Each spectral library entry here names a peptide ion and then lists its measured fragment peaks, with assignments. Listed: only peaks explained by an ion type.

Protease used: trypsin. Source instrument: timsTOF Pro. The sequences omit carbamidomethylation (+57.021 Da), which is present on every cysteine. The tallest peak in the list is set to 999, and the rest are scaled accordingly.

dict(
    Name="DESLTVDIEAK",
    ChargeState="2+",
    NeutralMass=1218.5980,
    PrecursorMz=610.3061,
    mzs=[314.0940,332.1040,347.1918,429.2365,443.2456,575.3023,674.3681,775.4190,888.4967,889.4941,957.5229,975.5347],
    intensities=[112,92,143,88,58,83,237,999,77,88,79,162],
    annotation=["b3-H2O","b3","y3","internal-LTVD","y4-NH3","y5","y6","y7","y8","y8 iso1","y9-H2O","y9"]
)
Chance of being right: 99%

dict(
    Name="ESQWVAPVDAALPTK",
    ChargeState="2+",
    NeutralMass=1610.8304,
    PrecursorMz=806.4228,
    mzs=[312.1545,327.1253,345.1386,345.2108,383.1932,454.2245,458.2973,485.2515,501.2422,503.2220,513.2054,531.2171,567.3122,600.3715,602.2914,612.2747,630.2847,673.3250,683.3115,684.2925,689.3770,701.3187,715.3943,814.4657,911.5143,982.5518,1081.6190,1154.5444,1267.6981],
    intensities=[34,146,167,180,70,226,39,42,39,156,185,382,216,65,44,144,316,29,44,23,67,82,72,55,854,999,410,27,100],
    annotation=["internal-PVD","b3-H2O","b3","y3","internal-APVD","internal-PVDAA","y4","internal-QWVA","internal-SQWV","a4","b4-H2O","b4","internal-PVDAAL","y6","a5","b5-H2O","b5","a6","b6-H2O","b6-NH3","y13-H2O^2+","b6","y7","y8","y9","y10","y11","b11","y12"]
)
Chance of being right: 99%